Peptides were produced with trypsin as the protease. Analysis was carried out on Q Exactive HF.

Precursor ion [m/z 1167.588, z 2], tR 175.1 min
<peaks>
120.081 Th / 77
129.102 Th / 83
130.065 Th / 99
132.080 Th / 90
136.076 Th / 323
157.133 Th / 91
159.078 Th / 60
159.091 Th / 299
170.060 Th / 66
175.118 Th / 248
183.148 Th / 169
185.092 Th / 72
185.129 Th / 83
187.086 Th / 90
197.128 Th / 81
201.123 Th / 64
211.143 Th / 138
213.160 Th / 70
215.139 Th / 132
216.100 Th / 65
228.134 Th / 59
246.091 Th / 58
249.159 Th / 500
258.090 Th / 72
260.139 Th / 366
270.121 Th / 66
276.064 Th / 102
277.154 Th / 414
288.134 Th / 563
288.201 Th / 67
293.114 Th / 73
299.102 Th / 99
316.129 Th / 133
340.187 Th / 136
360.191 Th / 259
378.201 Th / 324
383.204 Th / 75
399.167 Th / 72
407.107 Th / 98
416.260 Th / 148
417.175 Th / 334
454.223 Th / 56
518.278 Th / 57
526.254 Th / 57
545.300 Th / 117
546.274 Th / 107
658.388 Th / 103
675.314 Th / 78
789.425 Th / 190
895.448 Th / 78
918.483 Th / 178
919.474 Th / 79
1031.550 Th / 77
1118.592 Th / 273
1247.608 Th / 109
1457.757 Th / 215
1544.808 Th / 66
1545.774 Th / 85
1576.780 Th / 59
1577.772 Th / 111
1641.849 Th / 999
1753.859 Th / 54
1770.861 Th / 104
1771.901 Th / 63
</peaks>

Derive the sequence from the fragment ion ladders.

Charge 2+ and m/z 1167.588 put the neutral mass of the precursor at 2333.161 Da.

Series: y; read from: C-terminus; start: water plus a proton (19.018):
y1 175.118: +156.100 = R
y2 288.201: +113.083 = L/I
y3 416.260: +128.059 = Q
y4 545.300: +129.040 = E
y5 658.388: +113.088 = L/I
y6 789.425: +131.037 = M
y7 918.483: +129.058 = E
y8 1031.550: +113.067 = L/I
y9 1118.592: +87.042 = S
y ion 1457.757: +339.165 = unidentified residues
y ion 1544.808: +87.051 = S
y ion 1641.849: +97.041 = P
Going from the last y ion to the whole peptide (MH+): 692.32 = unidentified residues

From a start of one proton (1.007), the b ions read from the N-terminal end:
b2 277.154: +276.147 = a gap that fits L/I + Y (order open)
b3 378.201: +101.047 = T

Between the cleavages of b 378.201 and y 1641.849, by the precursor mass: 315.13 = a gap that fits E + W (order open)

So far the sequence reads (276.147 Da)T(315.13 Da)PS(339.165 Da)SLEMLEQLR, with masses in place of the unread parts. I and L are not distinguished.

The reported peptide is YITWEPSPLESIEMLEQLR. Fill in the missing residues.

276.147 = YI (calculated 276.147)
315.13 = WE (calculated 315.122)
339.165 = PLE (calculated 339.179)
The whole peptide comes to 2333.161 Da, against 2333.161 measured.

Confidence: very high
Peak assignments: imm Y 136.076 | imm W 159.091 | y1+ 175.118 | int(PL-CO) 183.148 | int(PS) 185.092 | int(IT-H2O) 197.128 | int(SI) 201.123 | int(PL) 211.143 | int(IT) 215.139 | a2+ 249.159 | int(TW-CO) 260.139 | int(TW-H2O) 270.121 | b2+ 277.154 | int(TW) 288.134 | y2+ 288.201 | int(WE) 316.129 | int(PLE) 340.187 | b3-H2O+ 360.191 | b3+ 378.201 | int(TWE-H2O) 399.167 | y3+ 416.260 | int(TWE) 417.175 | y4+ 545.300 | b4-H2O+ 546.274 | y5+ 658.388 | b5-H2O+ 675.314 | y6+ 789.425 | y7+ 918.483 | y8+ 1031.550 | y9+ 1118.592 | y10+ 1247.608 | y12+ 1457.757 | y13+ 1544.808 | b13+ 1545.774 | y14+ 1641.849 | y15-NH3+ 1753.859 | y15+ 1770.861